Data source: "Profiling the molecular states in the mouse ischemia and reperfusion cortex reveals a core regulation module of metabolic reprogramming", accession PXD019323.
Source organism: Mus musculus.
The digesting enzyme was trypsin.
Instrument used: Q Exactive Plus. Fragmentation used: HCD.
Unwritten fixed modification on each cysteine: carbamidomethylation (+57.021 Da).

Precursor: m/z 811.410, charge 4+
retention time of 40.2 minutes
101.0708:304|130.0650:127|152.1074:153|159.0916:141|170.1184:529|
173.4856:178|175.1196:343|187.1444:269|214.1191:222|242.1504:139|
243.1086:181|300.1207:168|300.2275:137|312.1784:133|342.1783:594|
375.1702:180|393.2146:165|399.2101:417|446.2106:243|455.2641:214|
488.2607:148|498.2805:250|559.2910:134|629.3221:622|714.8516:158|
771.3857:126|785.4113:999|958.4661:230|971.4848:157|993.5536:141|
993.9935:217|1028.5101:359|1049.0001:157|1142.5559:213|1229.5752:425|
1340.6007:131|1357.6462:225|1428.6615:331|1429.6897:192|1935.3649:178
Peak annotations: 175.1196 y1 +R; 312.1784 y2 +H; 399.2101 y3 +S; 498.2805 y4 +V; 629.3221 y5 +M; 785.4113 y7 +GV; 393.2146 y7++; 971.4848 y8 +W; 1028.5101 y9 +G; 1142.5559 y10 +N; 1229.5752 y11 +S; 1357.6462 y12 +Q; 714.8516 y13++ +A; 771.3857 y14++ +L; 958.4661 y16++ +CK[+86.0368]; 993.9935 y17++ +A; 214.1191 b2 +VN; 342.1783 b3 +Q; 455.2641 b4 +I; 1340.6007 y12-NH3; 1049.0001 y18-H2O++; 242.1504 internal-QI; 243.1086 internal-NQ; 375.1702 internal-CK[+86.0368]; 446.2106 internal-ACK[+86.0368]; 559.2910 internal-ACK[+86.0368]L; 101.0708 immonium Q; 159.0916 immonium W
First choice: VNQIGSVTESLQACK[+86.0368]LAQSNGWGVMVSHR (60%); or VNQIGSVTESIQACK[+86.0368]LAQSNGWGVMVSHR (30%)
The I/L forms fit the peaks equally well.